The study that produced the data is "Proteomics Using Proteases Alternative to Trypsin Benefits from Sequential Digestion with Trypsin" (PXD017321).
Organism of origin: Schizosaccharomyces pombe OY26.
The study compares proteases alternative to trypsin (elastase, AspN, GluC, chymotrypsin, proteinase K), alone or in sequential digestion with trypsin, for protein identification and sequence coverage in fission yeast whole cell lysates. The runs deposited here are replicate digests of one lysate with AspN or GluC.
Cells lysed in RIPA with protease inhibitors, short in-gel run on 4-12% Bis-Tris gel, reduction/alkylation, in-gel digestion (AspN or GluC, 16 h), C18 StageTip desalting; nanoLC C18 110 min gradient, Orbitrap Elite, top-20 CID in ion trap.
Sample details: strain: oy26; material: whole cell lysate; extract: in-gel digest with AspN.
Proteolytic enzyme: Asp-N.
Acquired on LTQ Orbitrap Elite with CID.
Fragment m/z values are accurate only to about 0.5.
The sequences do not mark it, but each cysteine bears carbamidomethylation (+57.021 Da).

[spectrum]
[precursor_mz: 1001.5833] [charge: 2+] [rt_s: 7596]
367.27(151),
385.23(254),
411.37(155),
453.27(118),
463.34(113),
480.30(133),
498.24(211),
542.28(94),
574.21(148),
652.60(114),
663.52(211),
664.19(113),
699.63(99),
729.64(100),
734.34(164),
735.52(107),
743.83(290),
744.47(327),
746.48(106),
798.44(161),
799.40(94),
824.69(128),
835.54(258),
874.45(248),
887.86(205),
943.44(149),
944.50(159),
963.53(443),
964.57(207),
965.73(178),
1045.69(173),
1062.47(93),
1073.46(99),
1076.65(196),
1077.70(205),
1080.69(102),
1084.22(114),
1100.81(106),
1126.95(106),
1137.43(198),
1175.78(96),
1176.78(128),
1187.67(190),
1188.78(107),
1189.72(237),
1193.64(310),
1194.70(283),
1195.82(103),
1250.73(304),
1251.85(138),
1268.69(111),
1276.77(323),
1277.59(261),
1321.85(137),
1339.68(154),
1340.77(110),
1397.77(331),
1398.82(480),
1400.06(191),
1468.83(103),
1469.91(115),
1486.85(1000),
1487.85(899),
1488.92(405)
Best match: DISSLPISLLKTAKQLGFA, 99%
Modifications: none
Calculated monoisotopic mass: 2001.1510 Da
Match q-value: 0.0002
Source protein: Multifunctional protein ura1 (ura1, Q09794)
Observed mass: 2001.152 Da
Labelled peaks: 385.23 = b_4-H2O; 498.24 = b_5-H2O; 663.52 = y_6; 734.34 = y_7; 835.54 = y_8; 963.53 = y_9; 964.57 = y_9 M+1; 1076.65 = y_10; 1189.72 = y_11; 1250.73 = b_12-H2O; 1251.85 = b_12-H2O M+1; 1268.69 = b_12; 1276.77 = y_12; 1277.59 = y_12 M+1; 1321.85 = b_13-H2O; 1339.68 = b_13; 1340.77 = b_13 M+1; 1469.91 = y_14-NH3; 1486.85 = y_14; 1487.85 = y_14 M+1